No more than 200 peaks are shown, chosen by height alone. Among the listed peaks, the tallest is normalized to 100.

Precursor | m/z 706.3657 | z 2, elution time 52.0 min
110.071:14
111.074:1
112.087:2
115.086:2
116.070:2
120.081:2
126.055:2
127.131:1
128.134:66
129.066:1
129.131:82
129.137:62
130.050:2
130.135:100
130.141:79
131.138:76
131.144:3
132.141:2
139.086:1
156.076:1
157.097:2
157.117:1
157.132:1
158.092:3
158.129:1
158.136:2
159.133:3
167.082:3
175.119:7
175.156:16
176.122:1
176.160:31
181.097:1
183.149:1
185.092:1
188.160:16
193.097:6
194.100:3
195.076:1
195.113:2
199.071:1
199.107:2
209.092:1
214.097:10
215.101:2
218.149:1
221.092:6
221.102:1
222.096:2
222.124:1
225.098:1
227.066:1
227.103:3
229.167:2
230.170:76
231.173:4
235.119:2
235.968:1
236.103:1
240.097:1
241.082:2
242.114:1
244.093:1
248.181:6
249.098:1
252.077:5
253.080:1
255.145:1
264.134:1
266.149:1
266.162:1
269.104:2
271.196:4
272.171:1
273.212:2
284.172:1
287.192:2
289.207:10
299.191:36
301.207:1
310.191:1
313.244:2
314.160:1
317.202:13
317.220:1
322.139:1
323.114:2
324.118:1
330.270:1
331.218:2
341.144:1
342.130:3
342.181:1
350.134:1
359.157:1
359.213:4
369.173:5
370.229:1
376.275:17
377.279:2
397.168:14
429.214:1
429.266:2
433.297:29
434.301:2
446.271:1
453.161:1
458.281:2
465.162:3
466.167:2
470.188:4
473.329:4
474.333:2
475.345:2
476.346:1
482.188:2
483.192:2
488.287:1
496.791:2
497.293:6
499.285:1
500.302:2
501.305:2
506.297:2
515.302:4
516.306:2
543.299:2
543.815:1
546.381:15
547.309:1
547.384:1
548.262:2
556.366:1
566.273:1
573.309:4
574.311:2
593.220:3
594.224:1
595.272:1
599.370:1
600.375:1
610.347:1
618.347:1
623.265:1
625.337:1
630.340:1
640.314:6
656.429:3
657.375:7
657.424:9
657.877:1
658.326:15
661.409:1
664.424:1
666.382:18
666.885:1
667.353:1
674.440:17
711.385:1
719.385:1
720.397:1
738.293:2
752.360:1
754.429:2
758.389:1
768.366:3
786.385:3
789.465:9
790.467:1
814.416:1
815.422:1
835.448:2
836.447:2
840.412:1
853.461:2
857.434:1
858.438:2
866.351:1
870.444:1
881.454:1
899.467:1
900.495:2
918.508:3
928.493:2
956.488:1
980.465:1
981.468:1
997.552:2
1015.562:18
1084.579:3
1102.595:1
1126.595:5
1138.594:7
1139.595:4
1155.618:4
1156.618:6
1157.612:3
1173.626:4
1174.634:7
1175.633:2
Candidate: (+229.16)-S(+79.97)PEDQLGK(+229.16)
Probability correct: 0.99
Modified residues: a TMT 6/10/11-plex tag on the N-terminus, phosphorylation on S1 and a TMT 6/10/11-plex tag on K8
Mass error: +0.5 ppm
Matched intensity: 60%
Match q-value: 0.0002
Species: Homo sapiens
Residues whose order the peaks leave open: none
Fragment assignments: 376.275 -> y1 | 433.297 -> y2 | 546.381 -> y3 | 674.440 -> y4 | 789.465 -> y5 | 918.508 -> y6 | 1015.562 -> y7 | 397.168 -> b1 | 623.265 -> b3 | 738.293 -> b4 | 866.351 -> b5 | 656.429 -> y4-H2O | 900.495 -> y6-H2O | 997.552 -> y7-H2O | 640.314 -> b4-H3PO4 | 768.366 -> b5-H3PO4 | 881.454 -> b6-H3PO4 | 369.173 -> a1 | 595.272 -> a3 | 657.375 -> parent-H3PO4++ | 324.118 -> internal-PED-H2O | 342.130 -> internal-PED | 470.188 -> internal-PEDQ | 230.170 -> whole tag | 127.131 -> tag reporter | 128.134 -> tag reporter | 129.131 -> tag reporter | 129.137 -> tag reporter | 130.135 -> tag reporter | 130.141 -> tag reporter | 131.138 -> tag reporter | 131.144 -> tag reporter | 132.141 -> tag reporter isotope | 231.173 -> whole tag isotope | 377.279 -> y1 isotope | 434.301 -> y2 isotope | 547.384 -> y3 isotope | 657.877 -> parent-H3PO4++ isotope | 790.467 -> y5 isotope

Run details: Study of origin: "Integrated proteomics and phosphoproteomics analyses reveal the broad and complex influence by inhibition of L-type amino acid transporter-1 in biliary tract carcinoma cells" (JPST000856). The sample was taken from Homo sapiens. The sample: strain: KKU-100; material: biliary tract cancer cells; extract: IMAC phosphopeptide enrichment. The peptides come from proteins digested with trypsin. Measurements were performed with Q Exactive as the instrument.